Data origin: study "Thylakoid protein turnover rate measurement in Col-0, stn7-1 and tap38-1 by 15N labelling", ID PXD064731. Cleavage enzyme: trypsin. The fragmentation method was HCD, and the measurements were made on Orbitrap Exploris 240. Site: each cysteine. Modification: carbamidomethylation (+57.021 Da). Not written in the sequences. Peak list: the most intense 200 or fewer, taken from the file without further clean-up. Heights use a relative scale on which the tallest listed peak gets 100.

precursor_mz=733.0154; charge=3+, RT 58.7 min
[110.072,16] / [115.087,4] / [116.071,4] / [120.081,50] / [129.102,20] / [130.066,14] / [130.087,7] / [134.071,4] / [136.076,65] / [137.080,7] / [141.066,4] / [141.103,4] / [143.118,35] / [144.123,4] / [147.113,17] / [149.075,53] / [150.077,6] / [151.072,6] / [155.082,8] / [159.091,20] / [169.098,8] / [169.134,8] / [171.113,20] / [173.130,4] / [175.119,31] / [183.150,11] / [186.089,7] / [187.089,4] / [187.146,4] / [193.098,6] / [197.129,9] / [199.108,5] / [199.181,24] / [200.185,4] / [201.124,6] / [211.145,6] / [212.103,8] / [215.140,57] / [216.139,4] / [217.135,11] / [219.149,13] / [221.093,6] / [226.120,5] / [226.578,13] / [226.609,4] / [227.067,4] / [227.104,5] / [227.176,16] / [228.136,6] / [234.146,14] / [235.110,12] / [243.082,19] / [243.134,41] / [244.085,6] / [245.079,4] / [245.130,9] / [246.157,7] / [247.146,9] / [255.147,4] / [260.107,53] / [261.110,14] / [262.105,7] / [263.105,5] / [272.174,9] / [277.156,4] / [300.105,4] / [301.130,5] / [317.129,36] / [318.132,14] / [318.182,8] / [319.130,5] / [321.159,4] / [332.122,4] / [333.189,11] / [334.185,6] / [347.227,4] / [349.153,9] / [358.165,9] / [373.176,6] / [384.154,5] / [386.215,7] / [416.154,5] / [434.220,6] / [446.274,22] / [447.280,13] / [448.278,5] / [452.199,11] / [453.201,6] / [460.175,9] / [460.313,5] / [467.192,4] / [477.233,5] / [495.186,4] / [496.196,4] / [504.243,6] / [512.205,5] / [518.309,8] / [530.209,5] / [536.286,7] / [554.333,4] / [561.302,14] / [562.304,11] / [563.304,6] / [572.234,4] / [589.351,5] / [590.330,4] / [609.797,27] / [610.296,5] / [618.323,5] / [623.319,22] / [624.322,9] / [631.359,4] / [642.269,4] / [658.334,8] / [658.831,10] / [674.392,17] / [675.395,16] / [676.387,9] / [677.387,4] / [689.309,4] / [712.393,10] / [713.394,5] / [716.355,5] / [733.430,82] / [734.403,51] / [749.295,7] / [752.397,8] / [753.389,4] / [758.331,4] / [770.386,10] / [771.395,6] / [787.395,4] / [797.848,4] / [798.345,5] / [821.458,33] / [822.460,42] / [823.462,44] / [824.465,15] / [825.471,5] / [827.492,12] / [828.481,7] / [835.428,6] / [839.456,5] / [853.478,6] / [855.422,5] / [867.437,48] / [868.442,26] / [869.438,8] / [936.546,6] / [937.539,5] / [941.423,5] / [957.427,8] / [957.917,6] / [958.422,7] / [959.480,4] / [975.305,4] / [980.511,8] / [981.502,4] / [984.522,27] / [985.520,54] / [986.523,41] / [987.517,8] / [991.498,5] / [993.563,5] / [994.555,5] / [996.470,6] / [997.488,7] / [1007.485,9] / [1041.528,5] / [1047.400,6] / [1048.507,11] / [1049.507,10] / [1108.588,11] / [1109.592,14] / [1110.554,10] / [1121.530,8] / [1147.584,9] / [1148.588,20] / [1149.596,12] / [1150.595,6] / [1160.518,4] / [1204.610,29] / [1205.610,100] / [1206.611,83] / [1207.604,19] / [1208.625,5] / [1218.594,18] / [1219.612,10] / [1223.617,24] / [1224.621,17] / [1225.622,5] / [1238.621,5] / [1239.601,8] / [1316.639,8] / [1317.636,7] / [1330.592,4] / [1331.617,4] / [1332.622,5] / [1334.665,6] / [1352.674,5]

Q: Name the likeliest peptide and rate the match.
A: GLIGVYHDWCEPFSTYPR
How sure: near certain

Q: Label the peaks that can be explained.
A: 136.076 imm. Y, 120.081 imm. F, 867.437 y_7, 143.118 a_2, 175.119 y_1, 868.442 y_7 isotope, 623.319 y_5, 171.113 b_2, 159.091 imm. W, 110.072 imm. H, 770.386 y_6, 272.174 y_2, 624.322 y_5 isotope, 957.427 y_15^2, 869.438 y_7 2nd isotope, 137.080 imm. Y isotope, 536.286 y_4, 996.470 y_8, 771.395 y_6 isotope, 434.220 y_7^2, 798.345 y_12^2 isotope, 1041.528 b_9, 255.147 y_2-NH3, 1330.592 b_11, 144.123 a_2 isotope, 797.848 y_12^2
Further peaks fit a co-eluting peptide: MQGYYFLDISAR, charge 2, m/z 732.36; its peaks: 246.157 y_2, 260.107 b_2, 317.129 b_3, 333.189 y_3, 446.274 y_4, 561.302 y_5, 821.458 y_7, 984.522 y_8, 1147.584 y_9, 1204.610 y_10